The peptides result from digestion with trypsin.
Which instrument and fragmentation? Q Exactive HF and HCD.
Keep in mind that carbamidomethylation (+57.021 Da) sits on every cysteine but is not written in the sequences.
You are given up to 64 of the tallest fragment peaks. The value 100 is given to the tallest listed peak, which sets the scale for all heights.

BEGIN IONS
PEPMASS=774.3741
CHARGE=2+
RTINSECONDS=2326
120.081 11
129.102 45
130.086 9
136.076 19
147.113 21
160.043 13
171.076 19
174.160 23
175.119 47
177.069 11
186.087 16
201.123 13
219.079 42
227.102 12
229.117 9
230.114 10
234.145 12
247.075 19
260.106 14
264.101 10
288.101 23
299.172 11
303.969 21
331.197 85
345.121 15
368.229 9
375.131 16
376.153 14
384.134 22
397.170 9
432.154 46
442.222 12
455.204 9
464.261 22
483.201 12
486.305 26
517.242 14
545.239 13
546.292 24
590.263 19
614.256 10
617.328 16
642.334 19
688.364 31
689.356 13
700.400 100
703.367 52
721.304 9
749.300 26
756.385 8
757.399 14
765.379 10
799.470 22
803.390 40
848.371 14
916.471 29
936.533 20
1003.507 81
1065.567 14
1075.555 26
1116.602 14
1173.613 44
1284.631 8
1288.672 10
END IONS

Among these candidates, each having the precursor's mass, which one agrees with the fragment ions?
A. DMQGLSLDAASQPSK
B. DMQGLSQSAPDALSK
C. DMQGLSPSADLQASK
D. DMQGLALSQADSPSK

Select A (DMQGLSLDAASQPSK). Matches among the b and y ions: 14 for A, 10 for B, 10 for C and 10 for D.

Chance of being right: 0.99
Annotation:
| m/z | ion |
|---|---|
| 129.102 | y1-18 |
| 130.086 | y1-17 |
| 147.113 | y1 |
| 186.087 | internal QG |
| 201.123 | internal LS |
| 219.079 | a2 |
| 229.117 | internal LD |
| 230.114 | internal AAS |
| 234.145 | y2 |
| 247.075 | b2 |
| 260.106 | internal MQ |
| 299.172 | internal QGL |
| 331.197 | y3 |
| 375.131 | b3 |
| 432.154 | b4 |
| 517.242 | a5 |
| 545.239 | b5 |
| 546.292 | y5 |
| 614.256 | b6-18 |
| 617.328 | y6 |
| 642.334 | y13-18^2 |
| 688.364 | y7 |
| 803.390 | y8 |
| 916.471 | y9 |
| 1003.507 | y10 |
| 1173.613 | y12 |